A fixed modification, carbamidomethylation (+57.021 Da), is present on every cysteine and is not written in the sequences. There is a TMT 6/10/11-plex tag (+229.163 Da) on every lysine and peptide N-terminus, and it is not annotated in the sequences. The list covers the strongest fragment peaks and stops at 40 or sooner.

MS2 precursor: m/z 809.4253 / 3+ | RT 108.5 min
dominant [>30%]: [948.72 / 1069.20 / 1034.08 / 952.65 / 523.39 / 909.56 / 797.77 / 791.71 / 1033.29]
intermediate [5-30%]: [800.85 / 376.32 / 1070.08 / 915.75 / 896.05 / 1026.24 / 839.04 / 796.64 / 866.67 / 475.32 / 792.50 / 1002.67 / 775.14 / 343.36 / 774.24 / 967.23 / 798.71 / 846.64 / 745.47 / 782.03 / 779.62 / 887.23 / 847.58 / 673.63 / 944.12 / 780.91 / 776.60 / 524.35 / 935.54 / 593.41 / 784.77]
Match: NDQANYSLNTDDPLIFK
Assignment confidence: 90%
Not ruled out: none close
Calculated monoisotopic mass: 2425.2531 Da
Precursor error: +0.4 ppm
Backbone bonds with an ion: 5 of 16
Protein: Adenosine deaminase (ADA, P00813)
Protein positions: 285-301
Organism: Homo sapiens
Measured neutral mass: 2425.254 Da
Order not fixed by the main ion series: N1-Y6, S7-D12, P13-L14
Fragment ions:
376.32 y1
523.39 y2
524.35 y2 M+1
782.03 b12-H2O++
846.64 y5
896.05 b14++
935.54 b6
952.65 b15++
1026.24 b16++

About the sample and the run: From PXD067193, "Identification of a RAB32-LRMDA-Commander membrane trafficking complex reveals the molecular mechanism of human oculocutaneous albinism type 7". Source organism: Homo sapiens. The enzyme used for digestion was trypsin. Fragmentation was done with CID. Low-resolution MS/MS; allow 0.5 m/z on fragment masses.